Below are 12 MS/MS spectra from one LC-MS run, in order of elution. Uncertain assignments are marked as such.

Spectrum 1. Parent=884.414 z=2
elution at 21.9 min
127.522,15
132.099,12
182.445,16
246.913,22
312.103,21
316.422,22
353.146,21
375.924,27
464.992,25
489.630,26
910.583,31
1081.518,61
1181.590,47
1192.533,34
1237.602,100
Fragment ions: y10+ (1081.518) | y12+ (1237.602)
Best hit: NDYHGVGTGYQISAER at M+1 [low, 60%]

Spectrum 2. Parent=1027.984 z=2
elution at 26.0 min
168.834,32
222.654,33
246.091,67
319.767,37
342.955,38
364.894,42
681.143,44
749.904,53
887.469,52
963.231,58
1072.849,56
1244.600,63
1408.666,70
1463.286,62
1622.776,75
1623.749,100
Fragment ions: y7+ (887.469) | y10+ (1244.600) | y13+ (1622.776) | b2+ (246.091)
Best hit: NMSVNTYEEVTKQEPER at M+1 [medium, 65%]

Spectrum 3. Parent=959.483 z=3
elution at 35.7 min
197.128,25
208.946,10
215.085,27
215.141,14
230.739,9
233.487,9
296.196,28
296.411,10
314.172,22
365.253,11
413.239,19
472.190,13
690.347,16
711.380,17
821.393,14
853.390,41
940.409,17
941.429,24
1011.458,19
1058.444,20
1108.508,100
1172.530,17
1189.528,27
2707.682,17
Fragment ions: -
Best hit: not identified

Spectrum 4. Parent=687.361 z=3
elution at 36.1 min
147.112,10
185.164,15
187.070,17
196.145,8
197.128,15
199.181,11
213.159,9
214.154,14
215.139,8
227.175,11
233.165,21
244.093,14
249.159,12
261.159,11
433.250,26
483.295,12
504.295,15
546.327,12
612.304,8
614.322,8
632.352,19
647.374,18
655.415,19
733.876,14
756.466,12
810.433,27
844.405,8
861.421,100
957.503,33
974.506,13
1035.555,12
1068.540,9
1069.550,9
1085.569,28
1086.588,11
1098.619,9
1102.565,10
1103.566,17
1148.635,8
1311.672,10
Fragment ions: y1+ (147.112) | y5+ (546.327) | y6+ (647.374) | y7+ (810.433) | y8+ (957.503) | y9+ (1085.569) | b3+ (433.250) | b4+ (504.295) | b5+ (632.352) | b7+ (861.421) | b8+ (974.506) | b9+ (1102.565) | y9-NH3+ (1068.540) | b7-NH3+ (844.405) | int. TI-H2O (197.128) | int. TI (215.139) | y9-NH3+ isotope (1069.550) | b9+ isotope (1103.566)
Best hit: RYIAQNDIQFYTINATK at M+1 [high, 99%]
Formula: C93H143N25O28 | Calculated monoisotopic mass: 2058.0534 Da | From protein: Pyruvate:ferredoxin oxidoreductase (nifJ, E6MEU9)

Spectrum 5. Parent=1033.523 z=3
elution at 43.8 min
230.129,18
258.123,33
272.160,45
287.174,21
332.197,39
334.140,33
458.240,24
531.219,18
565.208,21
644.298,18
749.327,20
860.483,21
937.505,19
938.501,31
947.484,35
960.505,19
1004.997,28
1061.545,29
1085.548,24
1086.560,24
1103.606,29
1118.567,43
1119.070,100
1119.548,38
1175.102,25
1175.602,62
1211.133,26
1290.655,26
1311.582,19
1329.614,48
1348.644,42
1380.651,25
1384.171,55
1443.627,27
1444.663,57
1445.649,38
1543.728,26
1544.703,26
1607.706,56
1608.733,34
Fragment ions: y9+ (860.483) | y11+ (1103.606) | y17++ (947.484) | y18++ (1004.997) | y19++ (1061.545) | y20++ (1119.070) | y21++ (1175.602) | y22++ (1211.133) | y24++ (1348.644) | y25++ (1384.171) | b3+ (332.197) | b7+ (749.327) | y3-NH3+ (272.160) | y11-NH3+ (1086.560) | int. FAD (334.140)
Best hit: LAFADC[Carbamidomethyl]AIN[Deamidated]IDYQDRLDKDGNVTLSAAK [low, 55%]; LAFADC[Carbamidomethyl]AINIDYQDRLDKDGNVTLSAAK at M+1 [very low, 35%]
Either deamidation, or the instrument picked a heavier isotope.
From protein: Phosphate acetyltransferase (pta, E6MEX0)

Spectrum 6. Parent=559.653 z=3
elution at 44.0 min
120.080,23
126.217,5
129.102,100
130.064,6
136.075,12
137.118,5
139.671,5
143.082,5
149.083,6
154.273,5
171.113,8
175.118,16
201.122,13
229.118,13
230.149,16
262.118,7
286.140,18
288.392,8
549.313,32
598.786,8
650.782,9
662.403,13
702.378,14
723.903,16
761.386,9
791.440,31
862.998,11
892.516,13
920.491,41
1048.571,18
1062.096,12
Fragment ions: y1+ (175.118) | y4+ (549.313) | y5+ (662.403) | y6+ (791.440) | y7+ (920.491) | y8+ (1048.571) | y12++ (723.903) | b2+ (230.149) | int. LG (171.113) | int. DL-CO (201.122) | int. DL (229.118) | int. FN (262.118) | int. LGD (286.140) | Imm-F (120.080)
Best hit: TKLGDLKEELFNLR at M+1 [high, 99%]
Formula: C75H126N20O23 | Calculated monoisotopic mass: 1674.9305 Da | From protein: Large ribosomal subunit protein uL29 (rpmC, E6MHL8)

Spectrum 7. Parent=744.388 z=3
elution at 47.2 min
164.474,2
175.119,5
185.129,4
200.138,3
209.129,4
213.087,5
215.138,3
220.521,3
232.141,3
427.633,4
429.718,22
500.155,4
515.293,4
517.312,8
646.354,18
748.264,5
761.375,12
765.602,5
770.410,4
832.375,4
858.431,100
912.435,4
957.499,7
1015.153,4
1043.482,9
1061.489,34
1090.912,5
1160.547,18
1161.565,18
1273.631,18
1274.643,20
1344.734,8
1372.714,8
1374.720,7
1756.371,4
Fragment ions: y1+ (175.119) | y2+ (232.141) | y5+ (517.312) | y6+ (646.354) | y7+ (761.375) | y8+ (858.431) | y8++ (429.718) | y9+ (957.499) | b9+ (1061.489) | b10+ (1160.547) | b11+ (1273.631) | b12+ (1372.714) | b9-H2O+ (1043.482) | a2+ (215.138) | int. PD (213.087) | b11+ isotope (1274.643)
Best hit: ELLFDRGDDVLVPDESVVGR at M+1 [fairly high, 90%]
Formula: C97H156N26O34 | Calculated monoisotopic mass: 2229.1277 Da | From protein: 3-dehydroquinate synthase (HMP0721_1685, E6MHY0)

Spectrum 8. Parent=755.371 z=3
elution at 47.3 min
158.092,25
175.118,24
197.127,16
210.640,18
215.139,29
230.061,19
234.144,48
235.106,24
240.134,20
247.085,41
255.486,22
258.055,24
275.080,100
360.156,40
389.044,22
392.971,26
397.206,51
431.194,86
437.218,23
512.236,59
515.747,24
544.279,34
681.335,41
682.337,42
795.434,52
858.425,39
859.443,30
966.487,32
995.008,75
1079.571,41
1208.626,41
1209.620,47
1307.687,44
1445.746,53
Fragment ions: y2+ (234.144) | y3+ (397.206) | y4+ (512.236) | y7+ (795.434) | y10+ (1079.571) | y11+ (1208.626) | y12+ (1307.687) | b2+ (275.080) | b2-NH3+ (258.055) | a2+ (247.085) | int. PFD (360.156) | int. PFDA (431.194) | int. DAIH (437.218) | int. PFDAI (544.279) | int. PFDAIH (681.335) | int. PFDAIH isotope (682.337) | y11+ isotope (1209.620)
Best hit: NC[Carbamidomethyl]PFDAIHVEGNLAVIDYSK at M+2 [fairly high, 90%]
Formula: C100H152N26O32S | Calculated monoisotopic mass: 2261.0787 Da | From protein: Ion-translocating oxidoreductase complex subunit B (rnfB, E6MFS7)

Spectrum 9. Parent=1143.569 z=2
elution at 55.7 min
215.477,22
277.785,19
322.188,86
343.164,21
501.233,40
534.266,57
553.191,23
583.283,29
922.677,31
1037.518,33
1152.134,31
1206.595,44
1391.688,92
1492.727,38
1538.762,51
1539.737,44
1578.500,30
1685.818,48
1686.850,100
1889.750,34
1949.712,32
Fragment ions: y2+ (322.188) | y4+ (534.266) | y12+ (1206.595) | y15+ (1391.688) | y16+ (1538.762) | y17+ (1685.818) | b5+ (501.233) | b6-NH3+ (583.283)
Best hit: ASDNIVFFGGAGVSTASGIPDFR at M+1 [fairly high, 90%]
Formula: C102H153N27O33 | Calculated monoisotopic mass: 2284.1124 Da | From protein: NAD-dependent protein deacetylase (cobB, E6MGV3)

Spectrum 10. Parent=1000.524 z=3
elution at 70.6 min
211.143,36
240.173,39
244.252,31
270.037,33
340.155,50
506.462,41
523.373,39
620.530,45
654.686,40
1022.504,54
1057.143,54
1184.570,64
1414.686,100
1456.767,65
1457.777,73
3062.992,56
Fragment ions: y13+ (1456.767) | b10+ (1184.570) | b12+ (1414.686) | y13+ isotope (1457.777)
Best hit: NAGLRDWELEMVKPLVETAYHTLANK at M+1 [low, 60%]

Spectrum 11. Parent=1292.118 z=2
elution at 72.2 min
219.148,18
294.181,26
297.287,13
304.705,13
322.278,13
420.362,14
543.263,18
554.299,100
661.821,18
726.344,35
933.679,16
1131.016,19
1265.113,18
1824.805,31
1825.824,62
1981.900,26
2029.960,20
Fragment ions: y2+ (294.181) | y4+ (554.299) | y6+ (726.344) | y15+ (1824.805) | a2+ (219.148)
Best hit: FVVNAAGVYADDIYNMIGDPYFK at M+1 [low, 50%]; FVVNAAGVYADDIYN[Deamidated]MIGDPYFK [very low, 5%]
Either deamidation, or the instrument picked a heavier isotope.

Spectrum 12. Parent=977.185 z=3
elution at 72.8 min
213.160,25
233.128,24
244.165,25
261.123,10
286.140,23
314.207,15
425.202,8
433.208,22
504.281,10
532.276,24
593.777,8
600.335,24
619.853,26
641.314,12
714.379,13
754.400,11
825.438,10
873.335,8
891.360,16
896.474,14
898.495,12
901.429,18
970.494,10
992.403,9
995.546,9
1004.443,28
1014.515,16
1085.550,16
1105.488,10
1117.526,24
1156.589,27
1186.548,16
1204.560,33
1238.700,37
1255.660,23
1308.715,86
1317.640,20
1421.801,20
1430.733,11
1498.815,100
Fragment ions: y2+ (244.165) | y12+ (1238.700) | y12++ (619.853) | y14+ (1498.815) | b2+ (213.160) | b3+ (314.207) | b9+ (970.494) | b11+ (1204.560) | b12+ (1317.640) | b13+ (1430.733) | b11-H2O+ (1186.548) | int. TPPE (425.202) | int. PTLEEA (641.314)
Best hit: VITPPETTMSM[Oxidation]IIPYPTLEEAIAAVPK at M+1 [low, 55%]; VITP[Oxidation]PETTMSMIIPYPTLEEAIAAVPK at M+1 [very low, 10%]; VITPP[Oxidation]ETTMSMIIPYPTLEEAIAAVPK at M+1 [very low, 10%]; VITPPETTM[Oxidation]SMIIPYPTLEEAIAAVPK at M+1 [very low, 10%]
These differ only in where the modification sits.
From protein: Putative glycolate oxidase, subunit GlcD (HMP0721_1530, E6MHP5)

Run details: Species listed for the study: Anaerostipes caccae and Pseudoramibacter alactolyticus. Conditions of this sample: material: cells; time: mid-exponential phase. The digestion used trypsin. The measurements used Q Exactive as the mass spectrometer and HCD for fragmentation.